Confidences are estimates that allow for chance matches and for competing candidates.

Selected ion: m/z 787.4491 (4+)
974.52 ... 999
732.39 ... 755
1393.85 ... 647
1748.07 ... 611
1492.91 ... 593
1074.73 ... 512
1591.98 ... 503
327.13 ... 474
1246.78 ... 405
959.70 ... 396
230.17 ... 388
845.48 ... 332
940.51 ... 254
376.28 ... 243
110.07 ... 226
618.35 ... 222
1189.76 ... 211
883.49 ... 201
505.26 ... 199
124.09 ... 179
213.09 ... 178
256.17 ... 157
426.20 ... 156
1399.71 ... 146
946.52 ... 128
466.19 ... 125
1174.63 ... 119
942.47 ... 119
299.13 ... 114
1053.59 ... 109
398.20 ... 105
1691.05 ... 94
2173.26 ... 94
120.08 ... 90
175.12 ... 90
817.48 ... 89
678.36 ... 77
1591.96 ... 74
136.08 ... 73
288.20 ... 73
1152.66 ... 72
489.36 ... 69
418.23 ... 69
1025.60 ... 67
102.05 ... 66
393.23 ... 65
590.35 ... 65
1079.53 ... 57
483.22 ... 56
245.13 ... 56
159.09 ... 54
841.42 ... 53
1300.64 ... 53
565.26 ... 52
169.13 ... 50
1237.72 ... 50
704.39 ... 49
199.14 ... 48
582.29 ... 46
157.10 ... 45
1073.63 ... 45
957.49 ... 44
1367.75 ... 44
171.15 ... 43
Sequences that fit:
1) [TMT6plex]-GMSLNLEPDNVGVVVFGN[Deamidated]DK[TMT6plex]LIK[TMT6plex]	99%
Modifications: a TMT 6/10/11-plex tag on the N-terminus, deamidation on N18, a TMT 6/10/11-plex tag on K20 and a TMT 6/10/11-plex tag on K23; Monoisotopic mass: 3145.7666 Da; Cleavages seen: 18 of 22; Order not fixed by the main ion series: G1-M2, P8-N10, K20-L21
Ion assignments: 376.28 -> y1; 489.36 -> y2; 959.70 -> y4; 1074.73 -> y5; 1189.76 -> y6; 1246.78 -> y7; 1393.85 -> y8; 1492.91 -> y9; 1591.98 -> y10; 1691.05 -> y11; 1748.07 -> y12; 2173.26 -> y16; 418.23 -> b2; 505.26 -> b3; 618.35 -> b4; 732.39 -> b5; 845.48 -> b6; 974.52 -> b7; 1300.64 -> b10; 1399.71 -> b11; 957.49 -> b7-NH3; 590.35 -> a4; 704.39 -> a5; 817.48 -> a6; 946.52 -> a7; 157.10 -> VG internal; 171.15 -> VV-CO internal; 199.14 -> VV internal; 213.09 -> PD internal; 256.17 -> VGV internal; 327.13 -> PDN internal; 426.20 -> PDNV internal; 483.22 -> PDNVG internal; 582.29 -> PDNVGV internal; 102.05 -> imm. E; 120.08 -> imm. F; 230.17 -> tag ion

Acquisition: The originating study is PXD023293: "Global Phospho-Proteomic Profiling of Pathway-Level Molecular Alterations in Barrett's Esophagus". Sample source (organism): Homo sapiens. The protease here was trypsin. What were the spectra measured on? Q Exactive HF-X. Peaks come from MaxQuant's processed lists, in which most multiply charged fragments are given as 1+.